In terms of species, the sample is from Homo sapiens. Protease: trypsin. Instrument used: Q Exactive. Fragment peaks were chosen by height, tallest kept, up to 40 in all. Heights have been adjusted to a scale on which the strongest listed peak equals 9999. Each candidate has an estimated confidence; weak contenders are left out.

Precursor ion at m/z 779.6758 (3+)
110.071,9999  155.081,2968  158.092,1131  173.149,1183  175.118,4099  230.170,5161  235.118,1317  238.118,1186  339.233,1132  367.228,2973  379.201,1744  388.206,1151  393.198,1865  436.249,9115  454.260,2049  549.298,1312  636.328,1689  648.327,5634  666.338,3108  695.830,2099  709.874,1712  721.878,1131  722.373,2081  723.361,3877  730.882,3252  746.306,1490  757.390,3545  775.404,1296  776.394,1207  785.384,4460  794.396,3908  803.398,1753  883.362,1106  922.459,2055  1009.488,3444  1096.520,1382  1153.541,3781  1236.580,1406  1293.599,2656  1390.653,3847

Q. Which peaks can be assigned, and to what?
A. 175.118 = y1 | 549.298 = y5 | 636.328 = y6 | 723.361 = y7 | 794.396 = y8 | 922.459 = y9 | 1009.488 = y10 | 1096.520 = y11 | 1153.541 = y12 | 367.228 = b1 | 746.306 = b4 | 883.362 = b5 | 158.092 = y1-NH3 | 776.394 = y8-H2O | 1236.580 = y13-CH4SO | 1293.599 = y14-CH4SO | 1390.653 = y15-CH4SO | 436.249 = b2-H3PO4 | 648.327 = b4-H3PO4 | 785.384 = b5-H3PO4 | 393.198 = b5-H3PO4²⁺ | 339.233 = a1 | 155.081 = internal-PG | 235.118 = internal-HP | 110.071 = immonium H | 230.170 = intact tag

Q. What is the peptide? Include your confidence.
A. [+229.1629]-HS[+79.9663]PDHPGM[+15.9949]GSSQASSSSSLR [0.99]

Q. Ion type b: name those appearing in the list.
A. b1, b4 and b5.